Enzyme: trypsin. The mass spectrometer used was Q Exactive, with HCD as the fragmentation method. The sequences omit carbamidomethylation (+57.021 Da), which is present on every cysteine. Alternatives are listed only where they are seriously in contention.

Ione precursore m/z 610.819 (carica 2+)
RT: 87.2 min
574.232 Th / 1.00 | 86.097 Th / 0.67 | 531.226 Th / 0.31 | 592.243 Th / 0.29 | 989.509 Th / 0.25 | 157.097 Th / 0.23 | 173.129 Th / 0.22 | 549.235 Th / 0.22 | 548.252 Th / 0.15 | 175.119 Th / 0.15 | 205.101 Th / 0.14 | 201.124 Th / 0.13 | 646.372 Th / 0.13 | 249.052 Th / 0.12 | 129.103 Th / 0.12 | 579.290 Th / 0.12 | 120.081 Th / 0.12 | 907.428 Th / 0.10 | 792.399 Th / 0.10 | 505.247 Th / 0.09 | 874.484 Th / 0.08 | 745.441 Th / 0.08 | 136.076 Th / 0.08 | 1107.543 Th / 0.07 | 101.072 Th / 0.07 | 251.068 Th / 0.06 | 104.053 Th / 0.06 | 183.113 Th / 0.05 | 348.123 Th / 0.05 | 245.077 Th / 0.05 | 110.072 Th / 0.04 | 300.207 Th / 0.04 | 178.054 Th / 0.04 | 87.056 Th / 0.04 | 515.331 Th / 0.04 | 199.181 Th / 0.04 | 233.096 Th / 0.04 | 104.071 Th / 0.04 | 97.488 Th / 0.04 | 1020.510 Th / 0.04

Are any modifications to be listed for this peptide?
Nope.

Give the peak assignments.
86.10 Imm-L/I | 87.06 Imm-N | 101.07 Imm-Q | 120.08 Imm-F | 173.13 a2 | 175.12 y1 | 183.11 b2-H2O | 201.12 b2 | 579.29 y4 | 792.40 y6 | 907.43 y7 | 1020.51 y8 | 1107.54 y9

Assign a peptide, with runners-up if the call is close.
1. ISLDNVFQER [99%]

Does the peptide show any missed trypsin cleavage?
The peptide contains none.

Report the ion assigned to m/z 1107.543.
At m/z 1107.543: y9, corresponding to the last 9 residues (SLDNVFQER), charge 1+.